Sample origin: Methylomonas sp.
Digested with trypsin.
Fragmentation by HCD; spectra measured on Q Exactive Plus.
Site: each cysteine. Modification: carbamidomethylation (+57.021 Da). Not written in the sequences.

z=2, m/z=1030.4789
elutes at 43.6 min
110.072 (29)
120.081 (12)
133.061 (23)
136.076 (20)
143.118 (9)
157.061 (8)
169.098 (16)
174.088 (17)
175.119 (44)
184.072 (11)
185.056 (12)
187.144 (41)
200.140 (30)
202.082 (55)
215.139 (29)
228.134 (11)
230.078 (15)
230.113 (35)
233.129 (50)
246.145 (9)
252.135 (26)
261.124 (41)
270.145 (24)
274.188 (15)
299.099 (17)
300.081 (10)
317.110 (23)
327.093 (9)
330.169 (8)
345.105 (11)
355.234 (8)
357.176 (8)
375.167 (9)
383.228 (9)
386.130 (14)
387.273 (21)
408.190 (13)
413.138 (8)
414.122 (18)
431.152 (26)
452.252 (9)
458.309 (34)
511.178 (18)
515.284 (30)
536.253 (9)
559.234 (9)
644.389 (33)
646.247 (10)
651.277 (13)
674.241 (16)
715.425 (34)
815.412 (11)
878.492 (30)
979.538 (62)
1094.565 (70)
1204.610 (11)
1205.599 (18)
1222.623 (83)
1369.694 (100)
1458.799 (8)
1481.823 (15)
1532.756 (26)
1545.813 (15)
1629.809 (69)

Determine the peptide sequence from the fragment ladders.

The precursor appears at m/z 1030.4789 with charge 2+; its neutral mass is 2058.943 Da.

Beginning at water plus a proton (19.018), read the y ions from the C-terminus:
y1 175.119: +156.101 = R
y2 274.188: +99.069 = V
y3 387.273: +113.085 = L/I
y4 458.309: +71.036 = A
y5 644.389: +186.080 = W
y6 715.425: +71.036 = A
y7 878.492: +163.067 = Y
y8 979.538: +101.046 = T
y9 1094.565: +115.027 = D
y10 1222.623: +128.058 = Q
y11 1369.694: +147.071 = F
y12 1532.756: +163.062 = Y
y13 1629.809: +97.053 = P
Spacing between the final y ion and MH+: 430.14 = a gap (residues unknown)

b-ion series, N-terminus onward, starting at 1.007 (a proton):
b2 202.082: +201.075 = possibly N + S
b3 317.110: +115.028 = D
b4 431.152: +114.042 = N

So far the sequence reads [gap 201.075]DNPYFQDTYAWALVR, with masses in place of the unread parts. Any L could be I.

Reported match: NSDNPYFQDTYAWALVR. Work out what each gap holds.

NS accounts for the 201.075 gap (calc. 201.075).
The whole peptide comes to 2058.944 Da, against 2058.943 measured.

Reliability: very high, 99%
Interpreted peaks: 1369.694 (y11) | 1222.623 (y10) | 1094.565 (y9) | 1629.809 (y13) | 979.538 (y8) | 202.082 (b2) | 233.129 (int PY-CO) | 175.119 (y1) | 261.124 (int PY) | 458.309 (y4) | 715.425 (y6) | 644.389 (y5) | 878.492 (y7) | 431.152 (b4) | 1532.756 (y12) | 317.110 (b3) | 387.273 (y3) | 136.076 (immonium Y) | 414.122 (b4-NH3) | 511.178 (b5-NH3) | 1205.599 (y10-NH3) | 299.099 (b3-H2O) | 174.088 (a2) | 674.241 (b6-NH3) | 230.078 (int DN) | 274.188 (y2) | 408.190 (int PYF) | 651.277 (int PYFQD) | 185.056 (b2-NH3) | 120.081 (immonium F) | 815.412 (y13 2+) | 1204.610 (y10-H2O) | 184.072 (b2-H2O) | 300.081 (b3-NH3) | 536.253 (int PYFQ) | 375.167 (int NPY) | 413.138 (b4-H2O)